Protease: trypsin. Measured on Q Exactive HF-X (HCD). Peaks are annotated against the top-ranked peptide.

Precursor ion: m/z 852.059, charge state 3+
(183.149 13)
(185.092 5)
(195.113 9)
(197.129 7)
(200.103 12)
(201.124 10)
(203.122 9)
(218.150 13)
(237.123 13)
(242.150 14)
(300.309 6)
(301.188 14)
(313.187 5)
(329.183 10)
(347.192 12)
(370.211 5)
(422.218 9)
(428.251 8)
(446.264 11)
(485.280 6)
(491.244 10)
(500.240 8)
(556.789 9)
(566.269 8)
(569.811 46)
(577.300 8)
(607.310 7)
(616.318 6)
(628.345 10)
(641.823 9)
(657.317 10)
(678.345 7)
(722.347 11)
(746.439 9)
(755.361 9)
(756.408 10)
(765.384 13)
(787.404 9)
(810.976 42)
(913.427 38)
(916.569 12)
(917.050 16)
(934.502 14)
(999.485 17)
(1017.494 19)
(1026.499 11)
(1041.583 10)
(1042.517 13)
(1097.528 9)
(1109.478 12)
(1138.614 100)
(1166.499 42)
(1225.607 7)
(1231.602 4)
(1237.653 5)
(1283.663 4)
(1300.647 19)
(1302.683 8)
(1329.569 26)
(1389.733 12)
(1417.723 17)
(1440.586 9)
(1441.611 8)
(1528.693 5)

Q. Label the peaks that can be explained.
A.
218.150	y2 +AK
347.192	y3 +E
446.264	y4 +V
577.300	y5 +M
678.345	y6 +T
765.384	y7 +S
1109.478	y10 +NDD
1166.499	y11 +G
1329.569	y12 +Y
242.150	b2 +LQ
370.211	b3 +Q
913.427	b8
1026.499	b9 +L
1225.607	b11 +AQ
201.124	y2-NH3
329.183	y3-H2O
428.251	y4-H2O
1440.586	y13-NH3
313.187	internal-LAQ

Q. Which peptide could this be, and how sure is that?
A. LQQADEDLLAQYGNDDSTMVEAK
Conf.: near certain
Probably co-isolated: RETIQQSSSLTSVPPTTFSLTFK [z=3] - b5 628.345, b9 1017.494, y10 1138.614, b13 1417.723